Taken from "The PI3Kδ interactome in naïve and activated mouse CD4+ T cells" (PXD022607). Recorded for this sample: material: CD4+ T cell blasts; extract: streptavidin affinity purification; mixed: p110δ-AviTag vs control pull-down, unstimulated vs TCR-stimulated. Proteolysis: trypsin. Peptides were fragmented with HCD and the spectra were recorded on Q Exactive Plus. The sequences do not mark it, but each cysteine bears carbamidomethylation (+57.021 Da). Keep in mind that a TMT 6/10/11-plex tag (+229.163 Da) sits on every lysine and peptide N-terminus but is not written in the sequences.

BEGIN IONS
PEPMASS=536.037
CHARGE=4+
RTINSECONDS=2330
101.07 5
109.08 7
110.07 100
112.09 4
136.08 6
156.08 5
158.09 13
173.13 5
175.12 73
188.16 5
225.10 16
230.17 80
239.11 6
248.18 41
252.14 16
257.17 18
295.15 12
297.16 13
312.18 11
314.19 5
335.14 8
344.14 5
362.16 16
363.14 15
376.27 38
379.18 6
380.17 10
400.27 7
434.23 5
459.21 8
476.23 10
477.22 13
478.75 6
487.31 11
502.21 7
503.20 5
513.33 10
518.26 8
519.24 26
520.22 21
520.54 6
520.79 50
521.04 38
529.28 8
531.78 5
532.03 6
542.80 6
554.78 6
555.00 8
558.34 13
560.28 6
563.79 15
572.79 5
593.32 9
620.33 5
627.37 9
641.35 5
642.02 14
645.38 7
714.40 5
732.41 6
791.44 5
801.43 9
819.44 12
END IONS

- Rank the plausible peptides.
  LGSASSSHTSIQENHK (confidence 99%)

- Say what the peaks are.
  * 101.07 = Imm-Q
* 110.07 = Imm-H
* 230.17 = intact tag
* 257.17 = y2^2
* 314.19 = y3^2
* 376.27 = y1
* 400.27 = b2
* 434.23 = y5-17^2
* 478.75 = b8^2
* 487.31 = b3
* 513.33 = y2
* 529.28 = b9^2
* 531.78 = precursor-17^4
* 532.03 = precursor-17^4+i
* 542.80 = y7^2
* 558.34 = b4
* 563.79 = b10-18^2
* 572.79 = b10^2
* 593.32 = y8^2
* 620.33 = b11-18^2
* 627.37 = y3
* 645.38 = b5
* 714.40 = b6-18
* 732.41 = b6
* 791.44 = a7
* 801.43 = b7-18
* 819.44 = b7

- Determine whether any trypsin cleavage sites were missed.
  None were missed.

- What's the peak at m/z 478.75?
  The peak at m/z 478.75 is b8^2: the first 8 residues (LGSASSSH), charge 2+.

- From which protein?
  Calcium/calmodulin-dependent protein kinase type IV (Camk4, P08414), residues 335 to 350.

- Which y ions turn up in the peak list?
  y1, y2, y3, y7 and y8.